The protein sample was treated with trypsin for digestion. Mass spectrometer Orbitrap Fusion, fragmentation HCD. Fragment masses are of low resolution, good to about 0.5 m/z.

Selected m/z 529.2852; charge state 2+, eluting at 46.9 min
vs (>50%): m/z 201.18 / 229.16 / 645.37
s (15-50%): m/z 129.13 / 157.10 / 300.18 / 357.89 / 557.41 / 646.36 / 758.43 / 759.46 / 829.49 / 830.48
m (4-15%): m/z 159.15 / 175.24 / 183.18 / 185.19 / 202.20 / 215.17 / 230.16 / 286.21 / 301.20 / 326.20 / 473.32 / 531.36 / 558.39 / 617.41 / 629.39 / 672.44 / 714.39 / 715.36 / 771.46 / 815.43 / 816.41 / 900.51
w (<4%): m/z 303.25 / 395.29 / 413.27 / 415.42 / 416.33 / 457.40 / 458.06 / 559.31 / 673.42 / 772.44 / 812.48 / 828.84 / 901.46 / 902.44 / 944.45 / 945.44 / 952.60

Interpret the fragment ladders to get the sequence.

A precursor at m/z 529.2852 with charge 2+ means a neutral mass of 1056.556 Da.

From a start of water plus a proton (19.018), the y ions read from the C-terminal end:
y1 175.24: +156.22 = R
y2 303.25: +128.01 = K/Q
y3 416.33: +113.08 = L/I
y4 473.32: +56.99 = G
y6 645.37: +172.05 = possibly A + T, or D + G (order not shown)
y7 758.43: +113.06 = L/I
y8 829.49: +71.06 = A
Last y -> MH+ (whole peptide): 228.07 = possibly D + L/I, or E + V, or M + P, or N + N (order not shown)

b series, N-terminal residue first, counted from a proton (1.007):
b2 229.16: +228.15 = possibly D + L/I, or E + V, or M + P, or N + N (order not shown)
b3 300.18: +71.02 = A
b4 413.27: +113.09 = L/I

Sequence with mass gaps: [228.15]AL[172.05]GL(K/Q)R. Each L may be isoleucine.

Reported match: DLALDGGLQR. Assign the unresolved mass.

Gap 228.15 -> DL (228.111)
Gap 172.05 -> DG (172.048)
The whole peptide comes to 1056.556 Da, against 1056.556 measured.

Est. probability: 99%
Explained peaks:
175.24 → y(1)
303.25 → y(2)
416.33 → y(3)
473.32 → y(4)
645.37 → y(6)
758.43 → y(7)
829.49 → y(8)
415.42 → y(8)++
229.16 → b(2)
300.18 → b(3)
413.27 → b(4)
157.10 → y(1)-H2O
286.21 → y(2)-NH3
812.48 → y(8)-NH3
395.29 → b(4)-H2O
201.18 → a(2)
646.36 → y(6) iso1
759.46 → y(7) iso1
830.48 → y(8) iso1